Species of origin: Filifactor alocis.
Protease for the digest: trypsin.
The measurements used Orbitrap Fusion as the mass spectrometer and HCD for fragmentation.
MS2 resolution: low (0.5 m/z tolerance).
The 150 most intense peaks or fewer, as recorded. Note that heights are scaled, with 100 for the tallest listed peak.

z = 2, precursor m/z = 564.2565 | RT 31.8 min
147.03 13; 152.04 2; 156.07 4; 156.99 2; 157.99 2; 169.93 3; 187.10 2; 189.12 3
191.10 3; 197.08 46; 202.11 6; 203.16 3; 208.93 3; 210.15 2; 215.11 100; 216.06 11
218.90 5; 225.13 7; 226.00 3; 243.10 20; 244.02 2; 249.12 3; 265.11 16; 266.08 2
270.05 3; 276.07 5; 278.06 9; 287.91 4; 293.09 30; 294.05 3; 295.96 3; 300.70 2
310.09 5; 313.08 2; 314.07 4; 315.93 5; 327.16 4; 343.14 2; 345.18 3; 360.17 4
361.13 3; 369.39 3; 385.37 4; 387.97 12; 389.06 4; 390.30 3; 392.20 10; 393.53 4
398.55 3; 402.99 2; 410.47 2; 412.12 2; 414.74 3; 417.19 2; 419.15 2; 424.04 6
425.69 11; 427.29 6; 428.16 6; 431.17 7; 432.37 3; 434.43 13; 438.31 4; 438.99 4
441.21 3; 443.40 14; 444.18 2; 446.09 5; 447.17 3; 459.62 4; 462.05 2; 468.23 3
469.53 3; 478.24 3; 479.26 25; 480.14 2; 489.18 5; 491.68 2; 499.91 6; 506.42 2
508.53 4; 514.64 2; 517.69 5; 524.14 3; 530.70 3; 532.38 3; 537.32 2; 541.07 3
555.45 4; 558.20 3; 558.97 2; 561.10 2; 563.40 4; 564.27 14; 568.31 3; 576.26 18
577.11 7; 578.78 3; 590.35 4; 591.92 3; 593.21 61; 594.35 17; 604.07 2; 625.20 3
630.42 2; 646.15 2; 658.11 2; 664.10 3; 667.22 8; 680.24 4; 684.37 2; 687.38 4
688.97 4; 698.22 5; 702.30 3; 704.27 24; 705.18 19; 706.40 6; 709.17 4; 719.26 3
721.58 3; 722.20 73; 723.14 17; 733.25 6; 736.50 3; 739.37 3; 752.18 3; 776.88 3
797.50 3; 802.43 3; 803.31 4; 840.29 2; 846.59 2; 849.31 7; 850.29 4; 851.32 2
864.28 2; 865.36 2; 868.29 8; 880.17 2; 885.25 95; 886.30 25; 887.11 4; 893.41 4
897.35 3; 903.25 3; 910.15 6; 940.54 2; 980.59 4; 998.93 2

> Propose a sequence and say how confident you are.
#1 EIYENSNMK, very strong, 99%

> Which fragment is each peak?
  147.03 y1
  215.11 a2
  243.10 b2
  278.06 y2
  392.20 y3
  443.40 y7 2+
  479.26 y4
  480.14 y4 isotope
  576.26 y5-NH3
  577.11 y5-NH3 isotope
  593.21 y5
  594.35 y5 isotope
  704.27 y6-H2O
  719.26 b6-NH3
  722.20 y6
  723.14 y6 isotope
  885.25 y7
  886.30 y7 isotope

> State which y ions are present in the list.
y1, y2, y3, y4, y5, y6 and y7.

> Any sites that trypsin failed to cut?
The peptide contains none.

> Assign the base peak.
Ion: a2. m/z: 215.11. Corresponds to the first 2 residues (EI), charge 1+, minus CO.